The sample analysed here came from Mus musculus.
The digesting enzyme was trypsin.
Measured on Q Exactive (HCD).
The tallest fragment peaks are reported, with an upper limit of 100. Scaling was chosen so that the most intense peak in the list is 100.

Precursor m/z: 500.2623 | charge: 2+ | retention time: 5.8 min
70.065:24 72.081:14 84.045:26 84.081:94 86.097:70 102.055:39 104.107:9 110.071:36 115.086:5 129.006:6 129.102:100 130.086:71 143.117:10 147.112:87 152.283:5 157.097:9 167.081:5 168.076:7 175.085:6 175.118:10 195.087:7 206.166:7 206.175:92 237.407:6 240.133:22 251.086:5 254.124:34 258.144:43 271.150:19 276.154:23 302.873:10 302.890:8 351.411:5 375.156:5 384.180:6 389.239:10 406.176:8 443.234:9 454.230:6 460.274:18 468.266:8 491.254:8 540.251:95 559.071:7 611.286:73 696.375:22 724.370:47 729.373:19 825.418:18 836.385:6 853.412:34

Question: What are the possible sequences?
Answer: NRPGN(+0.98)ALEK
Probability: 0.98
Alternative assignments: n/a

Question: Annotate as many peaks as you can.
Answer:
imm P	70.07
imm E-H2O	84.05
imm K-NH3	84.08
imm L/I	86.10
imm E	102.06
y1-H2O	129.10
y1-NH3	130.09
y1	147.11
b2-NH3	254.12
y2-H2O	258.14
b2	271.15
y2	276.15
y3	389.24
int(PGN(+0.98)AL)	454.23
y4	460.27
p-H2O++	491.25
b5	540.25
b6	611.29
a7	696.38
b7	724.37
y7	729.37
a8	825.42
b8-NH3	836.39
b8	853.41

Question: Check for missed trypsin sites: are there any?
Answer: No.

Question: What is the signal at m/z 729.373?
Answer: At m/z 729.373 the ion is y7, which denotes the last 7 residues (PGNALEK), charge 1+.

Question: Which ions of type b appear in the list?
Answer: b2, b5, b6, b7 and b8.